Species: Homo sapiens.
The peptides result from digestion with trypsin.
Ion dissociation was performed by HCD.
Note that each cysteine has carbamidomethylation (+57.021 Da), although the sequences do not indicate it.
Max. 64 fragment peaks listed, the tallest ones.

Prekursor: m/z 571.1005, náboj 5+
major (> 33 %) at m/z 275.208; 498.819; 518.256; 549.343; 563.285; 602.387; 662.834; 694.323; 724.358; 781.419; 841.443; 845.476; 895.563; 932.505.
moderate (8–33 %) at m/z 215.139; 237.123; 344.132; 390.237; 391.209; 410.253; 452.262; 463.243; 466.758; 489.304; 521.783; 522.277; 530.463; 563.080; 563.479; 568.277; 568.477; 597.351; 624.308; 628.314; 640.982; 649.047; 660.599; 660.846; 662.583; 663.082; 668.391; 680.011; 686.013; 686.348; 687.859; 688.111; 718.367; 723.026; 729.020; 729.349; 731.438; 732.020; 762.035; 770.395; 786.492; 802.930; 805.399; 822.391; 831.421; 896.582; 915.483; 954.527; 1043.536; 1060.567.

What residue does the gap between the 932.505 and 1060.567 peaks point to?
It works out to 128.062, which fits glutamine (Q) (residue mass 128.059).

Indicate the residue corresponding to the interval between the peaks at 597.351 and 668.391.
The distance between the peaks is 71.040, which fits the residue mass of alanine (A), 71.037.

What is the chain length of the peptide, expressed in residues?
Residue count: 26.

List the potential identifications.
1. NVRVQAQENAHGLSSSLQSNELVDKK 99%

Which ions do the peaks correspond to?
- 275.208: y2
- 390.237: y3
- 452.262: b4-NH3
- 463.243: b8(2+)
- 466.758: y8(2+)
- 489.304: y4
- 521.783: y9-H2O(2+)
- 522.277: y9-NH3(2+)
- 597.351: b5
- 602.387: y5
- 624.308: b11(2+)
- 668.391: b6
- 686.013: y19(3+)
- 686.348: y19(3+) 13C
- 731.438: y6
- 802.930: y15(2+)
- 845.476: y7
- 915.483: y8-NH3
- 932.505: y8
- 1043.536: y9-NH3
- 1060.567: y9

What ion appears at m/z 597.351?
At m/z 597.351: b5, corresponding to the first 5 residues (NVRVQ), charge 1+.

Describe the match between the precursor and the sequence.
Using the theoretical m/z of 571.0990, one obtains an error of +2.7 ppm.

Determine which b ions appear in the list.
b5, b6, b8 and b11.

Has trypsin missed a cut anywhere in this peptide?
2 in total, after R3 and K25.